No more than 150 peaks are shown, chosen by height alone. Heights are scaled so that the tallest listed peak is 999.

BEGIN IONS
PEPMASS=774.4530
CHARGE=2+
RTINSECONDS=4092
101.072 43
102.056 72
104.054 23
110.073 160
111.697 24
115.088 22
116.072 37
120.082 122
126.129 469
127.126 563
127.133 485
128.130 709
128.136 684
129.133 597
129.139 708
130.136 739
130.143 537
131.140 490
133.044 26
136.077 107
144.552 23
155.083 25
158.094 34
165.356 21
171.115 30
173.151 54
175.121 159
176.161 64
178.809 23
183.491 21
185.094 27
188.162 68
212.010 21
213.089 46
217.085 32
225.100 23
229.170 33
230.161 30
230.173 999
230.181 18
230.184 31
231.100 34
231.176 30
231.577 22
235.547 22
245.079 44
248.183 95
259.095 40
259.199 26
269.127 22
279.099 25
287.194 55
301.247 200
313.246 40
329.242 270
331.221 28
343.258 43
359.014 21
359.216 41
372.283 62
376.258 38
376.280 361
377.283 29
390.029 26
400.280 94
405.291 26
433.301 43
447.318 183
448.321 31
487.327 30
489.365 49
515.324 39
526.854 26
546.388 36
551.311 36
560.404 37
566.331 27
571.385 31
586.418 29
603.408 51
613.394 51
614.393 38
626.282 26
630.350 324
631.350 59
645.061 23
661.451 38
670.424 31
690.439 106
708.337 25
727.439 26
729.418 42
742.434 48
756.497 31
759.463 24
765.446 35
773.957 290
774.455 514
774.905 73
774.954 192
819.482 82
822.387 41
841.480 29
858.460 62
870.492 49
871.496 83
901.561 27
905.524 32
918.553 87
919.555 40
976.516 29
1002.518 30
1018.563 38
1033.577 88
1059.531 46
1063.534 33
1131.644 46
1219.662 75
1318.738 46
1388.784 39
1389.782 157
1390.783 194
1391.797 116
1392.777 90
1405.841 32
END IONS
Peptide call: (tmt)-VWDVESGGLK(tmt)
Conf.: 0.99
PTMs: a TMT 6/10/11-plex tag on the N-terminus and a TMT 6/10/11-plex tag on K10
Elemental formula: C65[13C]8H116N14[15N]2O20
Intensity explained: 69%
Bond coverage: 9 of 9
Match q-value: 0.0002
Protein: Ribosome biogenesis protein WDR12 (Wdr12, Q9JJA4)
Residues the ladder does not order: none
Labelled peaks:
| m/z | ion |
|---|---|
| 102.056 | imm. E |
| 126.129 | reporter ion |
| 127.126 | reporter ion |
| 127.133 | reporter ion |
| 128.130 | reporter ion |
| 128.136 | reporter ion |
| 129.133 | reporter ion |
| 129.139 | reporter ion |
| 130.136 | reporter ion |
| 130.143 | reporter ion |
| 131.140 | reporter ion |
| 230.173 | tag ion |
| 301.247 | a1 |
| 329.242 | b1 |
| 376.280 | y1 |
| 377.283 | y1 13C |
| 487.327 | a2 |
| 489.365 | y2 |
| 515.324 | b2 |
| 546.388 | y3 |
| 603.408 | y4 |
| 630.350 | b3 |
| 631.350 | b3 13C |
| 690.439 | y5 |
| 729.418 | b4 |
| 765.446 | p-18^2 |
| 774.455 | p^2 |
| 774.954 | p^2 13C |
| 819.482 | y6 |
| 858.460 | b5 |
| 918.553 | y7 |
| 919.555 | y7 13C |
| 1002.518 | b7 |
| 1033.577 | y8 |
| 1059.531 | b8 |
| 1219.662 | y9 |

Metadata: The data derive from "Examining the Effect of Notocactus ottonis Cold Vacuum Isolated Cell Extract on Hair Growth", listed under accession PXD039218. Topical application of a cactus (Notocactus ottonis) cell extract, minoxidil (positive control) or vehicle was tested for hair growth in mice. Back skin was sampled at 1, 2 and 3 weeks for TMT-based proteomics. Sample details: organism: Mus musculus; material: skin; treatment: vehicle (propylene glycol, ethanol, water); time: 1 week; fraction: 4. enzyme=trypsin. Instrument and fragmentation method: Q Exactive, HCD.